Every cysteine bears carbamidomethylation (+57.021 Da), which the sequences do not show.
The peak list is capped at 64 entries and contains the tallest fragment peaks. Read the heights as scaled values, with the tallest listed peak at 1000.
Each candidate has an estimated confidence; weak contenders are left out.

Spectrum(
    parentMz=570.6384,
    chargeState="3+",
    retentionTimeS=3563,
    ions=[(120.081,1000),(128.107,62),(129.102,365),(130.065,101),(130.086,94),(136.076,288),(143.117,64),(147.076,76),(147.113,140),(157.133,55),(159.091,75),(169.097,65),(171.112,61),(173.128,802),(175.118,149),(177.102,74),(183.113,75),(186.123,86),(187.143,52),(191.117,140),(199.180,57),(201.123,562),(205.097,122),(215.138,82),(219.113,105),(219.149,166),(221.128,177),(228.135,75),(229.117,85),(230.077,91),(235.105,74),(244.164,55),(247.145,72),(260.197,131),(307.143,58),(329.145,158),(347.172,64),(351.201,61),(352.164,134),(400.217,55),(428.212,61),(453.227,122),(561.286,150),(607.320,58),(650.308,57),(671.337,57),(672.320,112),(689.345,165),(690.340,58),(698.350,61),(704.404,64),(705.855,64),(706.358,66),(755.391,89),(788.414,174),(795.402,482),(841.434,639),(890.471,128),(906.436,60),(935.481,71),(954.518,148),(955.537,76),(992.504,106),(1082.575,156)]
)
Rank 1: TVVDNVQLPHTLMSR
Match confidence: secure, 99%
Not ruled out: none
PTMs: none
Calculated mass: 1708.8930 Da
Error: +0.2 ppm
Intensity explained: 32%
Protein match: DNA replication licensing factor MCM4 (A0A7M7G9M3)
Protein's organism: Nasonia vitripennis
Neutral mass: 1708.893 Da
Order not shown by the fragments: T1-V2, D4-V6, P9-H10, T11-S14
Peak assignments: 175.118 -> y_1, 607.320 -> y_5, 841.434 -> y_7, 954.518 -> y_8, 1082.575 -> y_9, 705.855 -> y_12^2+, 755.391 -> y_13^2+, 201.123 -> b_2, 183.113 -> b_2-H2O, 173.128 -> a_2, 329.145 -> internal VDN, 428.212 -> internal VVDN, 706.358 -> y_12^2+ M+1

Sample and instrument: organism=Nasonia vitripennis. The digest was prepared with trypsin. Measurements were performed with Q Exactive HF as the instrument.